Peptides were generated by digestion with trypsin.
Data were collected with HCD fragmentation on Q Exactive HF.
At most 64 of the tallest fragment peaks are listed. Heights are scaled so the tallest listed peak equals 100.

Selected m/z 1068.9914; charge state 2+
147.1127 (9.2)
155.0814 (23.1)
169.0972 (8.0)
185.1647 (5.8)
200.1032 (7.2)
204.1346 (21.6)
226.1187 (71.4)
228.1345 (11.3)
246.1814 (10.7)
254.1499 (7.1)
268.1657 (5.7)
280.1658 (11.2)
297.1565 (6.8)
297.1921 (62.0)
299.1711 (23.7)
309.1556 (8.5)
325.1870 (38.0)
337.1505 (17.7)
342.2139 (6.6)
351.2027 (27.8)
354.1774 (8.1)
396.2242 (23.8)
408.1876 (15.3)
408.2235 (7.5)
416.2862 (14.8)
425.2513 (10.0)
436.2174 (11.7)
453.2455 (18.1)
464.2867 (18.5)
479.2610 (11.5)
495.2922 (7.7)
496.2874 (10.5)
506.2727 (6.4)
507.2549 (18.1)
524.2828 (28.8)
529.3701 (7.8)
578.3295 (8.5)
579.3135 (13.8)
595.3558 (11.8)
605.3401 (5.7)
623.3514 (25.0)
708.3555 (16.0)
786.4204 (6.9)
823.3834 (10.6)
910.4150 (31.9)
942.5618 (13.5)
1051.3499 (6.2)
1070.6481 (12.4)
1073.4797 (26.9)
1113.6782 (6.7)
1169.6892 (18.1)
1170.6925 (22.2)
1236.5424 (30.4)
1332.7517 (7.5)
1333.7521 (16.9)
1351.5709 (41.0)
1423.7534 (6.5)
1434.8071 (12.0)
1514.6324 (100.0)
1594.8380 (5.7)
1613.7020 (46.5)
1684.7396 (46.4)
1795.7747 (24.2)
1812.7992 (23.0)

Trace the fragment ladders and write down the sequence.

Precursor neutral mass is 2135.968 Da (m/z 1068.9914, charge state 2+).

y ions in order from the C-terminus, measured from water plus a proton (19.018):
y1 147.1127: +128.0949 = K
y2 204.1346: +57.0219 = G
y3 351.2027: +147.0681 = F
y4 464.2867: +113.0840 = L/I
y5 579.3135: +115.0268 = D
y6 708.3555: +129.0420 = E
y7 823.3834: +115.0279 = D
y8 910.4150: +87.0316 = S
y9 1073.4797: +163.0647 = Y
y10 1236.5424: +163.0627 = Y
y11 1351.5709: +115.0285 = D
y12 1514.6324: +163.0615 = Y
y13 1613.7020: +99.0696 = V
y14 1684.7396: +71.0376 = A
y15 1812.7992: +128.0596 = Q
Subtract the last y ion from the whole peptide (MH+): 324.18 = a stretch of undetermined residues

b-ion ladder, read starting at the N-terminus, from a single proton (1.007):
b2 155.0814: +154.0741 = perhaps G + P (order unknown)
b3 226.1187: +71.0373 = A
b4 325.1870: +99.0683 = V
b5 453.2455: +128.0585 = Q
b6 524.2828: +71.0373 = A
b7 623.3514: +99.0686 = V
b8 786.4204: +163.0690 = Y

So far the sequence reads [gap 154.0741]AVQAVYDYYSDEDLFGK, with masses in place of the unread parts. Mass does not tell L from I, so L stands for either.

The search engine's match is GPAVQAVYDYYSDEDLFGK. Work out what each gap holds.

Gap 154.0741 -> GP (154.074)
The peptide's calculated mass is 2135.969 Da.

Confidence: 0.99
Ion assignments: y1+ at 147.1127; y2+ at 204.1346; y3+ at 351.2027; y4+ at 464.2867; y5+ at 579.3135; y6+ at 708.3555; y7+ at 823.3834; y8+ at 910.4150; y9+ at 1073.4797; y10+ at 1236.5424; y11+ at 1351.5709; y12+ at 1514.6324; y13+ at 1613.7020; y14+ at 1684.7396; y15+ at 1812.7992; b2+ at 155.0814; b3+ at 226.1187; b4+ at 325.1870; b5+ at 453.2455; b6+ at 524.2828; b7+ at 623.3514; b8+ at 786.4204; y15-NH3+ at 1795.7747; b5-NH3+ at 436.2174; b6-H2O+ at 506.2727; b6-NH3+ at 507.2549; b7-H2O+ at 605.3401; a4+ at 297.1921; a5+ at 425.2513; a6+ at 496.2874; a7+ at 595.3558; internal PA at 169.0972; internal QA at 200.1032; internal VQ at 228.1345; internal PAV at 268.1657; internal AVQ at 299.1711; internal PAVQ at 396.2242